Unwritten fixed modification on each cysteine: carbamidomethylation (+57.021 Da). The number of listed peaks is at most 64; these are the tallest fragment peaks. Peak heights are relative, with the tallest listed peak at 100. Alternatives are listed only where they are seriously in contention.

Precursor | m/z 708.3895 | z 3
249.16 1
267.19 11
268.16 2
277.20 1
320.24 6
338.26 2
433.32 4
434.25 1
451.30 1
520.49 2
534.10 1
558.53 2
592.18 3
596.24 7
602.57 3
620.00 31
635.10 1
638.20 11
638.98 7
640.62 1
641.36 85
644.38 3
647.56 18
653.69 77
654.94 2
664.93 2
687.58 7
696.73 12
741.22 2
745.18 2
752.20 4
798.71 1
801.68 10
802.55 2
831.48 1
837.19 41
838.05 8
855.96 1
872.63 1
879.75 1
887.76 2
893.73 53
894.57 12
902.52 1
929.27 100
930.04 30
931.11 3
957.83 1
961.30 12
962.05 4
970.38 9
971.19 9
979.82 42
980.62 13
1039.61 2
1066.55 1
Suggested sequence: LAPLN[Deamidated]DSRVVHAVEVALATF
Estimated probability: 75%
Other possibilities: anything else 25%
Observed mass: 2122.147 Da
Fragment ions:
249.16 1 ?
267.19 11 y2
268.16 2 ?
277.20 1 ?
320.24 6 y3-H2O
338.26 2 y3
433.32 4 y4-H2O
434.25 1 y4-H2O 13C
451.30 1 ?
520.49 2 y10-H2O^2
534.10 1 ?
558.53 2 ?
592.18 3 ?
596.24 7 b17^3
602.57 3 b11^2
620.00 31 b18^3
635.10 1 ?
638.20 11 b12^2
638.98 7 ?
640.62 1 ?
641.36 85 ?
644.38 3 ?
647.56 18 ?
653.69 77 b19^3
654.94 2 ?
664.93 2 ?
687.58 7 b13^2
696.73 12 ?
741.22 2 ?
745.18 2 ?
752.20 4 b14^2
798.71 1 ?
801.68 10 b15^2
802.55 2 ?
831.48 1 ?
837.19 41 b16^2
838.05 8 ?
855.96 1 ?
872.63 1 ?
879.75 1 ?
887.76 2 ?
893.73 53 b17^2
894.57 12 ?
902.52 1 ?
929.27 100 b18^2
930.04 30 ?
931.11 3 ?
957.83 1 ?
961.30 12 y18-H2O^2
962.05 4 ?
970.38 9 y18^2 or b19-H2O^2
971.19 9 ?
979.82 42 b19^2
980.62 13 ?
1039.61 2 ?
1066.55 1 ?

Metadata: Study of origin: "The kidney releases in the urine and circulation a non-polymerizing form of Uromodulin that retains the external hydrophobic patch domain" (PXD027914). The biological material was derived from Homo sapiens. Conditions of this sample: method: Orbitrap Fusion Lumos, chymotrypsin digest, CID. Digestion protease: chymotrypsin. Peptides were fragmented with CID. Fragment tolerance: 0.5 m/z.